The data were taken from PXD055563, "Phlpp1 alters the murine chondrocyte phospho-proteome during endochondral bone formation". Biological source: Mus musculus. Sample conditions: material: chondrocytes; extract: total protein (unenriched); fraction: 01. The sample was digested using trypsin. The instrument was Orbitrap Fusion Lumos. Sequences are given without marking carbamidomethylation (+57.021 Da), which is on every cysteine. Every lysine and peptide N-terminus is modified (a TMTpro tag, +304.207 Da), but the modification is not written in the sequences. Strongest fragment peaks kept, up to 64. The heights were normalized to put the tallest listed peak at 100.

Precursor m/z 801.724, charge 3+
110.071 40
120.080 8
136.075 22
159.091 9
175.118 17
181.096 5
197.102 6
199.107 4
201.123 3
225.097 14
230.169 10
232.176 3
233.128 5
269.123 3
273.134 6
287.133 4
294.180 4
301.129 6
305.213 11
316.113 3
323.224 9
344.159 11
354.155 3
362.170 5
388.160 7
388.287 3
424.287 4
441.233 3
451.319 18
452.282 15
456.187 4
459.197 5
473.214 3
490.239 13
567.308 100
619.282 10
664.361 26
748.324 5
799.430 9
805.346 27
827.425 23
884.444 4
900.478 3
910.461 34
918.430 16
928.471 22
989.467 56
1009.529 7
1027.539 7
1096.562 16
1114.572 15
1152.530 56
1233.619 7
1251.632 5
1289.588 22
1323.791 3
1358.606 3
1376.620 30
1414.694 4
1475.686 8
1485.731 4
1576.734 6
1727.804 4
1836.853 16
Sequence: FDPYTVSHYAIGEEWER
Posterior probability: 99%
Modifications: only the fixed ones; Chemical formula: C105[13C]7H156N24[15N]2O33; Calculated mass: 2402.1504 Da; Matched intensity: 90%; Bonds covered: 15 of 16; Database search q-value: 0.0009; Taxon: Mus musculus; Order taken from the database: W15-E16
Peak annotations: imm. H 110.071, imm. F 120.080, imm. Y 136.075, imm. W 159.091, y1 175.118, internal SH-CO 197.102, internal TV 201.123, internal SH 225.097, internal HY-CO 273.134, y2-NH3 287.133, internal HY 301.129, cleaved tag 305.213, internal GEE 316.113, internal PYT-H2O 344.159, internal PYT 362.170, internal SHY 388.160, a1 424.287, b1 452.282, internal SHYA 459.197, y3-NH3 473.214, y3 490.239, b2 567.308, y4 619.282, b3 664.361, y5 748.324, a4 799.430, y6 805.346, b4 827.425, a5 900.478, b5-H2O 910.461, y7 918.430, b5 928.471, y8 989.467, b6-H2O 1009.529, b6 1027.539, b7-H2O 1096.562, b7 1114.572, y9 1152.530, b8-H2O 1233.619, b8 1251.632, y10 1289.588, y11-H2O 1358.606, y11 1376.620, b9 1414.694, y12 1475.686, b10 1485.731, y13 1576.734, y15 1836.853